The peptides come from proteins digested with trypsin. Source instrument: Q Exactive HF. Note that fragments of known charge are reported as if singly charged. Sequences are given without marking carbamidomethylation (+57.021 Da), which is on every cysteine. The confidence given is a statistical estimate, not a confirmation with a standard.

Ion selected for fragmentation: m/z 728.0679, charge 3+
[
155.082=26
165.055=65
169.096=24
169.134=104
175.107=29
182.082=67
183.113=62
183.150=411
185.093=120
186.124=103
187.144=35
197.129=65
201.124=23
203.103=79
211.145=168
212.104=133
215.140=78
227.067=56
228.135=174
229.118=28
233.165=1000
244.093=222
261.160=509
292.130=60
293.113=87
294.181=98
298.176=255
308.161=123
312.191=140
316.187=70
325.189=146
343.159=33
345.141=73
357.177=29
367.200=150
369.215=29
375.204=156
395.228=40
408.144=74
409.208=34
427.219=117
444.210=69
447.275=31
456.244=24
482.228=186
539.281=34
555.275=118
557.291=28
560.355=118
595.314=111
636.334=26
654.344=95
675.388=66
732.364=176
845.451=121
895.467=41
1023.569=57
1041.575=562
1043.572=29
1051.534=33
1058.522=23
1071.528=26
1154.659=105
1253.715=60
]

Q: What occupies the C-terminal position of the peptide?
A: K (lysine).

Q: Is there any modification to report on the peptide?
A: Yes. Modification list: deamidation on N17.

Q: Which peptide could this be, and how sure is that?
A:
* FLNPITDGAVLPVLHLN(deam)GYK (0.99)

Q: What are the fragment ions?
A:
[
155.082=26 unknown
165.055=65 unknown
169.096=24 unknown
169.134=104 PV-CO internal
175.107=29 unknown
182.082=67 unknown
183.113=62 unknown
183.150=411 PI-CO internal
185.093=120 unknown
186.124=103 unknown
187.144=35 IT-CO internal
197.129=65 PV internal
201.124=23 LN(deam)-CO internal
203.103=79 unknown
211.145=168 PI internal
212.104=133 NP internal
215.140=78 IT internal
227.067=56 unknown
228.135=174 LN internal
229.118=28 LN(deam) internal
233.165=1000 a2
244.093=222 DGA internal
261.160=509 b2
292.130=60 unknown
293.113=87 unknown
294.181=98 PIT-H2O internal
298.176=255 unknown
308.161=123 unknown
312.191=140 PIT internal
316.187=70 unknown
325.189=146 LNP internal
343.159=33 unknown
345.141=73 TDGA internal
357.177=29 unknown
367.200=150 y3
369.215=29 unknown
375.204=156 b3
395.228=40 unknown
408.144=74 unknown
409.208=34 unknown
427.219=117 PITD internal
444.210=69 unknown
447.275=31 PVLH internal
456.244=24 unknown
482.228=186 y4
539.281=34 unknown
555.275=118 PITDGA internal
557.291=28 unknown
560.355=118 PVLHL internal
595.314=111 y5
636.334=26 unknown
654.344=95 unknown
675.388=66 PVLHLN(deam) internal
732.364=176 y6
845.451=121 y7
895.467=41 unknown
1023.569=57 unknown
1041.575=562 y9
1043.572=29 unknown
1051.534=33 unknown
1058.522=23 unknown
1071.528=26 unknown
1154.659=105 y10
1253.715=60 y11
]